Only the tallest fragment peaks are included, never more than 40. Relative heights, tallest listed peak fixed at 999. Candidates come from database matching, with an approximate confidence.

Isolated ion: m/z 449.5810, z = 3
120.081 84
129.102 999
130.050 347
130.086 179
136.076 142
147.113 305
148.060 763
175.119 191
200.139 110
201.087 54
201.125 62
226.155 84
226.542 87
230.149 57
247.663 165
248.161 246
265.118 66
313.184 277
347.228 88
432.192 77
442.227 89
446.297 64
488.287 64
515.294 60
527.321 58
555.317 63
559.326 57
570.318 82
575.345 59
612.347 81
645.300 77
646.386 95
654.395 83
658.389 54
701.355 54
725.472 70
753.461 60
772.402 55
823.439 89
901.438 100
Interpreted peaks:
m/z 129.102: y1-H2O
m/z 130.086: y1-NH3
m/z 147.113: y1
m/z 230.149: y2-H2O
m/z 248.161: y2
m/z 347.228: y3
m/z 446.297: y4
m/z 570.318: b5
m/z 575.345: y5
m/z 646.386: y6
m/z 701.355: b6
m/z 772.402: b7
m/z 901.438: b8
Proposed peptides:
* GKRPMMAEVVTK, very high, 99%
PTMs: none; Formula: C57H103N17O16S2; Calculated mass: 1345.7210 Da; Error: +0.1 ppm; Matched intensity: 41%; Species: Fervidobacterium pennivorans; Precursor neutral mass: 1345.721 Da; Order not shown by the fragments: G1-M5

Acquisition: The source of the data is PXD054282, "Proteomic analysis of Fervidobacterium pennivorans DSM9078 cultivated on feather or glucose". The sample originates from Fervidobacterium pennivorans DSM 9078. The sample: strain: DSM 9078; genome: CP003260. Digest: trypsin. Note that the instrument was Orbitrap Exploris 480.